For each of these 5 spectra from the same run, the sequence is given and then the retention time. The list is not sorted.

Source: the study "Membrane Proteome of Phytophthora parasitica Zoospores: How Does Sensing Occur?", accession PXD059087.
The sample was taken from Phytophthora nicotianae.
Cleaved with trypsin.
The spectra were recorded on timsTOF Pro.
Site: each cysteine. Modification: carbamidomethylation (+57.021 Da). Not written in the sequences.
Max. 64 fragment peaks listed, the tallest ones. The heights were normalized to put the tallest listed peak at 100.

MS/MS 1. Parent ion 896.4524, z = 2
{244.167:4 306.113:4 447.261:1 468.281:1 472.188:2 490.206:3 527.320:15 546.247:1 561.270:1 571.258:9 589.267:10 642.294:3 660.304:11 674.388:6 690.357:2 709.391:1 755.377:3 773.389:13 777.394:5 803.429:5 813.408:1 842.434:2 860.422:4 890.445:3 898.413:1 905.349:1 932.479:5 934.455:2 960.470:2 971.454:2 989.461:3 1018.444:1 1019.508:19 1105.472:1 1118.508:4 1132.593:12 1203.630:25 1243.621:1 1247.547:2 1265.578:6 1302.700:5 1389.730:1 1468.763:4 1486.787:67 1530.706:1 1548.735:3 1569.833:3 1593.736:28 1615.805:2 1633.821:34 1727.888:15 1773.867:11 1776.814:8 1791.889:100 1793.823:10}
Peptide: SAM[Oxidation]PSVALSEEFPSVPK (confidence 99%)
Annotation:
m/z 244.167: y2
m/z 527.320: y5
m/z 674.388: y6
m/z 803.429: y7
m/z 932.479: y8
m/z 1019.508: y9
m/z 1132.593: y10
m/z 1203.630: y11
m/z 1302.700: y12
m/z 1389.730: y13
m/z 1486.787: y14
m/z 1633.821: y15
m/z 306.113: b3
m/z 589.267: b6
m/z 660.304: b7
m/z 773.389: b8
m/z 860.422: b9
m/z 989.461: b10
m/z 1118.508: b11
m/z 1265.578: b12
m/z 1548.735: b15
m/z 1468.763: y14-H2O
m/z 1615.805: y15-H2O
m/z 472.188: b5-H2O
m/z 571.258: b6-H2O
m/z 642.294: b7-H2O
m/z 709.391: b8-CH4SO
m/z 755.377: b8-H2O
m/z 971.454: b10-H2O
m/z 561.270: a6
m/z 1791.889: prec
m/z 468.281: int PSVAL
Eluted at 30.7 min

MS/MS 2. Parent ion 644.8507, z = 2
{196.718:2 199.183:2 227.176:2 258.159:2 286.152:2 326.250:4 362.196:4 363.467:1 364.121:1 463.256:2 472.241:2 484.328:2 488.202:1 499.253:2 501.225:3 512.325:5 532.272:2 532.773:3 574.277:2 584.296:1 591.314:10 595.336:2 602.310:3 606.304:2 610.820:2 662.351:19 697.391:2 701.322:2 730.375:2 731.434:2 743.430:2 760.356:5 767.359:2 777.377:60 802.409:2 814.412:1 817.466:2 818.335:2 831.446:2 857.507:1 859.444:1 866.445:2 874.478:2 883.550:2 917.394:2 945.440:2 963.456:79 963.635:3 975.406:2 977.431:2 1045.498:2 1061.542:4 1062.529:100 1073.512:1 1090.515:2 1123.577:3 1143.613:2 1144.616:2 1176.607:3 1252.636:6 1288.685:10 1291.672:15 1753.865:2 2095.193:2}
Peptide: LIVWN[Deamidated]AQTTNK (confidence 99%)
Annotation:
m/z 463.256: y4
m/z 591.314: y5
m/z 662.351: y6
m/z 777.377: y7
m/z 963.456: y8
m/z 1062.529: y9
m/z 227.176: b2
m/z 326.250: b3
m/z 512.325: b4
m/z 574.277: y5-NH3
m/z 760.356: y7-NH3
m/z 945.440: y8-H2O
m/z 1045.498: y9-NH3
m/z 199.183: a2
m/z 484.328: a4
Eluted at 24.4 min

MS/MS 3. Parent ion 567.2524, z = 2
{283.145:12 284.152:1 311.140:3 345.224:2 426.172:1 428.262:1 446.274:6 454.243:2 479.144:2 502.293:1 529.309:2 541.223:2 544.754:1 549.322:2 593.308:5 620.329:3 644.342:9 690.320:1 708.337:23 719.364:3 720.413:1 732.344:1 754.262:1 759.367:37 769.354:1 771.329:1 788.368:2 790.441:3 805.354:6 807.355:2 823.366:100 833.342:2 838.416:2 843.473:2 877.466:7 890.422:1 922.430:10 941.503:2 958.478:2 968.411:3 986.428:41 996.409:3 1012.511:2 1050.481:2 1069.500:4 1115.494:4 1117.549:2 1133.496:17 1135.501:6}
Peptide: FYDDM[Oxidation]TLGR (confidence 99%)
Annotation:
m/z 345.224: y3
m/z 446.274: y4
m/z 593.308: y5
m/z 708.337: y6
m/z 823.366: y7
m/z 986.428: y8
m/z 311.140: b2
m/z 426.172: b3
m/z 428.262: y4-H2O
m/z 529.309: y5-CH4SO
m/z 644.342: y6-CH4SO
m/z 690.320: y6-H2O
m/z 759.367: y7-CH4SO
m/z 805.354: y7-H2O
m/z 922.430: y8-CH4SO
m/z 968.411: y8-H2O
m/z 283.145: a2
m/z 1133.496: prec
m/z 479.144: int DDM[Oxidation]T
Eluted at 16.8 min

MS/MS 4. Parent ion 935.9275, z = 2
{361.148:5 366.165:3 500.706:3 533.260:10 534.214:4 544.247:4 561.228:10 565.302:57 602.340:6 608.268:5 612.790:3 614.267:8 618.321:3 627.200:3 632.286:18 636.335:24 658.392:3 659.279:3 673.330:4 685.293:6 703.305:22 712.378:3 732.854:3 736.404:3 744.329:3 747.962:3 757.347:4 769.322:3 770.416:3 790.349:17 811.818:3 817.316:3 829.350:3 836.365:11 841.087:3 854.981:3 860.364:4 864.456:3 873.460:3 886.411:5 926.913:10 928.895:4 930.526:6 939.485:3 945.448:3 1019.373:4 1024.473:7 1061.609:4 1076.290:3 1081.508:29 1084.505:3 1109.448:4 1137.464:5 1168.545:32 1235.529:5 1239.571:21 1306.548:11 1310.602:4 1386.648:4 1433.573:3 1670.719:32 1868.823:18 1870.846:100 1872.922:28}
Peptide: TVCEAAASGCEVAPSSFK (confidence 99%)
Annotation:
m/z 565.302: y5
m/z 636.335: y6
m/z 864.456: y8
m/z 1024.473: y9
m/z 1081.508: y10
m/z 1168.545: y11
m/z 1239.571: y12
m/z 1310.602: y13
m/z 1670.719: y16
m/z 361.148: b3
m/z 561.228: b5
m/z 703.305: b7
m/z 790.349: b8
m/z 1306.548: b13
m/z 618.321: y6-H2O
m/z 614.267: b6-H2O
m/z 685.293: b7-H2O
m/z 829.350: b9-H2O
m/z 926.913: prec-H2O++
m/z 1870.846: prec
Eluted at 19.4 min

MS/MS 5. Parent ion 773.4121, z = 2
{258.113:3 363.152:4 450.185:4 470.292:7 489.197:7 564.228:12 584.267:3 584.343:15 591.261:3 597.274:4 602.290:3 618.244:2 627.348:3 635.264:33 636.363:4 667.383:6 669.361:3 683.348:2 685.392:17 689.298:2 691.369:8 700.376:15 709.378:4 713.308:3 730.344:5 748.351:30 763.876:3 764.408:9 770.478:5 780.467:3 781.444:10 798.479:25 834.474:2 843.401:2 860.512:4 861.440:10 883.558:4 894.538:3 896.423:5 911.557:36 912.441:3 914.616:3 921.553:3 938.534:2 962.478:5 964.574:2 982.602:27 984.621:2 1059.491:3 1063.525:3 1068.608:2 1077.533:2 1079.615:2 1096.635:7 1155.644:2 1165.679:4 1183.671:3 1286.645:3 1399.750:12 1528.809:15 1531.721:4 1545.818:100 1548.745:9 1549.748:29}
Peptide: IDKINTLLANSSQ[Deamidated]Q (confidence 98%)
Annotation:
m/z 363.152: y3
m/z 450.185: y4
m/z 564.228: y5
m/z 635.264: y6
m/z 748.351: y7
m/z 861.440: y8
m/z 962.478: y9
m/z 470.292: b4
m/z 584.343: b5
m/z 685.392: b6
m/z 798.479: b7
m/z 911.557: b8
m/z 982.602: b9
m/z 1096.635: b10
m/z 1183.671: b11
m/z 1399.750: b13
m/z 700.376: b13++
m/z 618.244: y6-NH3
m/z 730.344: y7-H2O
m/z 1059.491: y10-NH3
m/z 667.383: b6-H2O
m/z 780.467: b7-H2O
m/z 781.444: b7-NH3
m/z 894.538: b8-NH3
m/z 964.574: b9-H2O
m/z 1079.615: b10-NH3
m/z 627.348: b12-NH3++
m/z 691.369: b13-H2O++
m/z 770.478: a7
m/z 764.408: prec-H2O++
m/z 1545.818: prec
Eluted at 25.6 min